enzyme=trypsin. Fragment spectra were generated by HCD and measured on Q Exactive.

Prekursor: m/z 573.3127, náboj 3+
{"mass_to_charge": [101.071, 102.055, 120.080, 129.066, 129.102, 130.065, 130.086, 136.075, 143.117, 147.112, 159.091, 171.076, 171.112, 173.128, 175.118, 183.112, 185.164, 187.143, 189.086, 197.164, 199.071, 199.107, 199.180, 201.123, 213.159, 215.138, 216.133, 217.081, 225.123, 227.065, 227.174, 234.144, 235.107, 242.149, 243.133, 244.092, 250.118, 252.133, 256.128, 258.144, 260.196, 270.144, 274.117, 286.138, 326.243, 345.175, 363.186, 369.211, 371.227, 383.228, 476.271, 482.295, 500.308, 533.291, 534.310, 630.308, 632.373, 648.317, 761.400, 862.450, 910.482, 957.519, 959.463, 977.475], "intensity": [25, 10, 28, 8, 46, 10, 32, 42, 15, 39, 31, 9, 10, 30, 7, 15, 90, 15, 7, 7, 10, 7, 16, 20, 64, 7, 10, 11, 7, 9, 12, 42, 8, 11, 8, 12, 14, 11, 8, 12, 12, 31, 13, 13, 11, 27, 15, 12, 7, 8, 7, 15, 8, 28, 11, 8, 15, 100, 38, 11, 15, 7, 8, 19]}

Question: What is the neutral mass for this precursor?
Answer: In daltons, 1716.916, from (m/z − 1.00728) × 3.

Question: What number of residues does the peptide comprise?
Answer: Its length is 16 residues.

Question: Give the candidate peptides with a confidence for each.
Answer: VLISSLQDTLN[Deamidated]GIESK
Probability correct: 0.99
Other possibilities: none close

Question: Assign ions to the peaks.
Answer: y6 648.317 | a2 185.164 | b2 213.159 | y1-H2O 129.102 | y2 234.144 | y1 147.112 | y7 761.400 | y1-NH3 130.086 | int. IS-CO 173.128 | y5 533.291 | y3-H2O 345.175 | immonium Q 101.071 | int. IS 201.123 | y9 977.475 | int. LI-CO 199.180 | int. IS-H2O 183.112 | int. TL-CO 187.143 | b5-H2O 482.295 | y3 363.186 | int. GI-CO 143.117 | int. LN[Deamidated]G 286.138 | y5-H2O^2 258.144 | int. LI 227.174 | int. QD 244.092 | int. DT 217.081 | y8 862.450 | int. LQ 242.149 | b3 326.243 | int. DT-H2O 199.071 | y2-H2O 216.133 | immonium E 102.055 | int. GI 171.112 | y9-H2O 959.463 | int. IE 243.133 | b5 500.308 | y6-H2O 630.308 | b9 957.519 | int. TL 215.138 | int. IE-H2O 225.123 | y4 476.271 | int. DT-CO 189.086

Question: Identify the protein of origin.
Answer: RRM domain-containing protein (Bma-cfim-2, A0A4E9FZZ7), residues 474 to 489; number of other genes with the same peptide: 1.